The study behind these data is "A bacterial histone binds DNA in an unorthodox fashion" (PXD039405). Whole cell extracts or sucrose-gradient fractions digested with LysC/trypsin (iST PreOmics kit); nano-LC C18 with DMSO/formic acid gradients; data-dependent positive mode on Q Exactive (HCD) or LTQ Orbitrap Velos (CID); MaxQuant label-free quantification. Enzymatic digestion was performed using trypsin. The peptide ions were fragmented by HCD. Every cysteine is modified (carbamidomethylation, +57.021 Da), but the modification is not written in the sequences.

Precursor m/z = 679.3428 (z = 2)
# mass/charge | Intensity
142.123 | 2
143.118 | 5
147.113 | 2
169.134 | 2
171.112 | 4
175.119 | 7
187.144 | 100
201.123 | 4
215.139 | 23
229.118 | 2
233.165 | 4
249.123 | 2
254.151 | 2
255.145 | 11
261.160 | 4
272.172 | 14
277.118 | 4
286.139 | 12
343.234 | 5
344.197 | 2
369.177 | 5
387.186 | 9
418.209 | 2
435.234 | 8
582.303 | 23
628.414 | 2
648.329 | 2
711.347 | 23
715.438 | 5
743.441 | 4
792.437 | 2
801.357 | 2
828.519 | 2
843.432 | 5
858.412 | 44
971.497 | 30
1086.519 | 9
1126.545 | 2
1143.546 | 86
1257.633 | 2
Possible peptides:
1. TLGDLFEFYPR (50%)
2. TIGDLFEFYPR (50%)
Interpreted peaks (best match):
  143.118 int(LG-CO)
  171.112 int(LG)
  175.119 y1+
  187.144 a2+
  201.123 int(DL-CO)
  215.139 b2+
  229.118 int(DL)
  233.165 int(LF-CO)
  249.123 int(FE-CO)
  254.151 b3-H2O+
  255.145 y2-NH3+
  261.160 int(LF)
  272.172 y2+
  277.118 int(FE)
  286.139 int(LGD)
  369.177 b4-H2O+
  387.186 b4+
  418.209 y3-NH3+
  435.234 y3+
  582.303 y4+
  711.347 y5+
  858.412 y6+
  971.497 y7+
  1086.519 b9+
  1143.546 y9+